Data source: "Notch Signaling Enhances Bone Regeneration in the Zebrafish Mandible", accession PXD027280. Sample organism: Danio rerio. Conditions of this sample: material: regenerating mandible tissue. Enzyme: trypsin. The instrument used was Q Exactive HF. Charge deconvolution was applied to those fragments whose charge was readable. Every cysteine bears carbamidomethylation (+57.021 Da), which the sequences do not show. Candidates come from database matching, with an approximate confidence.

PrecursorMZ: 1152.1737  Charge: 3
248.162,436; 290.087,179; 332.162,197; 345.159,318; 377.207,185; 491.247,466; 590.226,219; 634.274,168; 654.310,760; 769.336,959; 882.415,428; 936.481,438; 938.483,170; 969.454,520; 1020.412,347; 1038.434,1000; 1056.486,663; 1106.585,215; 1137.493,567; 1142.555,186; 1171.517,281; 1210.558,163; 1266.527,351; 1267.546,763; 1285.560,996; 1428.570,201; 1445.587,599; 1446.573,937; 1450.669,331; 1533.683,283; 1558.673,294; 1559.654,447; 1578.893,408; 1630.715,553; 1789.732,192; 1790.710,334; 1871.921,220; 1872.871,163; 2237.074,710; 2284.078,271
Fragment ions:
- y2 +TK, 248.162
- y3 +E, 377.207
- y4 +N, 491.247
- y5 +Y, 654.310
- y6 +D, 769.336
- y7 +L, 882.415
- y8 +S, 969.454
- y9 +S, 1056.486
- y10 +D, 1171.517
- y11 +N, 1285.560
- y12 +C, 1445.587
- y13 +L, 1558.673
- y15 +CA, 1789.732
- b5, 590.226
- b9, 1038.434
- b10 +V, 1137.493
- b11 +E, 1266.527
- b13 +LA, 1450.669
- y11-H2O, 1267.546
- y11-H2O++, 634.274
- y12-NH3, 1428.570
- b9-H2O, 1020.412
- b14-H2O, 1533.683
- internal-ICA, 345.159
Best hit: VDCSQYDGLVELATICALCNDSSLDYNETK with an M+1 precursor - 85%
Mods: only the fixed ones
Chemical formula: C143H225N37O56S3
Calculated mass: 3452.5058 Da
Matched intensity: 67%
Bond coverage: 18 of 29
From protein: Calcium-transporting ATPase (atp2a1l, A0A2R8RK22)
Organism: Danio rerio